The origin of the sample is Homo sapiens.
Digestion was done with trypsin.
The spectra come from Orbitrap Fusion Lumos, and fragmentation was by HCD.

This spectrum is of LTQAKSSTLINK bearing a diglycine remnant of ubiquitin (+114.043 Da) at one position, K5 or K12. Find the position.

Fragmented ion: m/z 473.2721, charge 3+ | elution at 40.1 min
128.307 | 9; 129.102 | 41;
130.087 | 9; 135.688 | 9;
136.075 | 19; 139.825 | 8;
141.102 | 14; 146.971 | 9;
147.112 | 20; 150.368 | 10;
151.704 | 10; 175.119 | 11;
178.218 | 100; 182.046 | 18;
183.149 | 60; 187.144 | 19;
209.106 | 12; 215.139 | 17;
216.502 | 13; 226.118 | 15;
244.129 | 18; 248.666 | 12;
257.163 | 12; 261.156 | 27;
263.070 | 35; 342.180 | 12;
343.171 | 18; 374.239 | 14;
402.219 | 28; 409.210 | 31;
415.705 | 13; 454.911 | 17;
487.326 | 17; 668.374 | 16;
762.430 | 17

Ion evidence (y(1) at 147.112, y(4) at 487.326 and y(7) at 762.430) fits K5, not K12. The modification sits at K5, so the peptide is LTQAK(gg)SSTLINK.

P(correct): 0.99
Peak assignments: 129.102: y(1)-H2O | 130.087: y(1)-NH3 | 147.112: y(1) | 187.144: a(2) | 215.139: b(2) | 244.129: y(2)-NH3 | 261.156: y(2) | 374.239: y(3) | 487.326: y(4) | 762.430: y(7)